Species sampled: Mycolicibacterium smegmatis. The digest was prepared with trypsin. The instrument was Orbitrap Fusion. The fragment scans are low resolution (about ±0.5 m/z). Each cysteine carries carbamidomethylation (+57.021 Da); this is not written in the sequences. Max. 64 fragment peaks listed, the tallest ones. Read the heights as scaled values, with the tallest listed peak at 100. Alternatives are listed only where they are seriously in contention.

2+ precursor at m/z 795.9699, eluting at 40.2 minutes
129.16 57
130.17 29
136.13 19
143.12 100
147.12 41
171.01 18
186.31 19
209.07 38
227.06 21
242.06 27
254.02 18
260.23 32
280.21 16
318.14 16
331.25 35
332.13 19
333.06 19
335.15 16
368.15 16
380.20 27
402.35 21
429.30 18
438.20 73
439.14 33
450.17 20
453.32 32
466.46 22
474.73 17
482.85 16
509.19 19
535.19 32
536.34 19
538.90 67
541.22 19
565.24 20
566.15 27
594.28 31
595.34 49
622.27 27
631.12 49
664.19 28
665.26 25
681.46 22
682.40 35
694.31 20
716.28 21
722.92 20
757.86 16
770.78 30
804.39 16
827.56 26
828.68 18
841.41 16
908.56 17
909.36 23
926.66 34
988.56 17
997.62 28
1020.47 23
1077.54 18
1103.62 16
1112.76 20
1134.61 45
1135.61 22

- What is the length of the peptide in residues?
  16 residues in total.

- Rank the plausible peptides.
  GKEAAHAVALQIAALK
Confidence: very strong, 99%

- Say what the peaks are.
  y1-H2O (129.16), y1 (147.12), y2 (260.23), y3 (331.25), b4-H2O (368.15), y4 (402.35), a5 (429.30), b11^2 (538.90), b6 (594.28), b12^2 (595.34), b13^2 (631.12), b15^2 (722.92), y8 (827.56), y9 (926.66), y10 (997.62), y11 (1134.61), y11+i (1135.61)

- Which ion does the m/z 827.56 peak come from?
  m/z 827.56, ion y8, the last 8 residues (ALQIAALK), charge 1+.

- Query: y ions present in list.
  y1, y2, y3, y4, y8, y9, y10 and y11.

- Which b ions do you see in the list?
  b6, b11, b12, b13 and b15.